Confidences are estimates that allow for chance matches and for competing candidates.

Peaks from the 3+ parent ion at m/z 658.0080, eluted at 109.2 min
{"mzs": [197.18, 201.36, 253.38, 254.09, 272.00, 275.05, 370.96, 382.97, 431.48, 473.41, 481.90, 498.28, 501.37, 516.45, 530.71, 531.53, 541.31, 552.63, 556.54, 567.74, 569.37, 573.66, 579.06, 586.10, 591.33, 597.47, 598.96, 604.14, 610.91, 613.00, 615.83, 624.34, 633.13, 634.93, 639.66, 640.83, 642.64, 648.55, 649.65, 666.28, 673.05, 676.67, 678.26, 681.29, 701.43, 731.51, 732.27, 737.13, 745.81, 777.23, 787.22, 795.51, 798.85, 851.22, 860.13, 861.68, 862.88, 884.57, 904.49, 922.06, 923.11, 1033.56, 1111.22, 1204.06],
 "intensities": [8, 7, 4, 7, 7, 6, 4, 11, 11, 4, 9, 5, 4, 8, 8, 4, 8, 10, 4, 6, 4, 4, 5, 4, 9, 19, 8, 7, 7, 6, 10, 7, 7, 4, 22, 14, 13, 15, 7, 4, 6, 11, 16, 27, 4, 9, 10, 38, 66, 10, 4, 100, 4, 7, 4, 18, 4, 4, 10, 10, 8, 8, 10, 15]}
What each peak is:
275.05 → y2 +QK
732.27 → y6
431.48 → y7²⁺ +E
615.83 → y10²⁺ +QKI
681.29 → y11²⁺ +M
745.81 → y12²⁺ +E
795.51 → y13²⁺ +V
597.47 → y15³⁺ +AE
254.09 → b3 +(pyro)-QAA
382.97 → b4 +E
481.90 → b5 +V
1111.22 → b10
498.28 → y4-H2O
922.06 → y16-H2O²⁺
904.49 → b16-H2O²⁺
737.13 → y12-H2O²⁺ or y12-NH3²⁺
Peptide candidates:
1. (pyro)-QAAEVEMQKIESELKQK - 99%
PTMs: cyclisation to pyroglutamate on the N-terminus; Calculated monoisotopic mass: 1970.9983 Da; Error: +2.0 ppm; Matched intensity: 49%; Backbone bonds with an ion: 9 of 16; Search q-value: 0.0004; Precursor neutral mass: 1971.002 Da; Order not shown by the fragments: Q1-A2, Q8-I10, S12-K15, Q16-K17

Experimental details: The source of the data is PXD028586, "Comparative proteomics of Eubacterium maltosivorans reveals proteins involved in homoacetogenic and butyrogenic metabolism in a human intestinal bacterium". The sample material stems from Eubacterium maltosivorans. Cells harvested at late exponential phase; in-stage-tip preparation with DTT reduction, acrylamide alkylation, on-tip trypsin digestion on C18 membranes; nanoLC-MS/MS on an LTQ-Orbitrap XL. Conditions of this sample: material: cells; time: late exponential phase. The sample was digested using trypsin. Spectra were acquired by CID fragmentation. Fragments were measured at unit resolution, so match them within 0.5 m/z.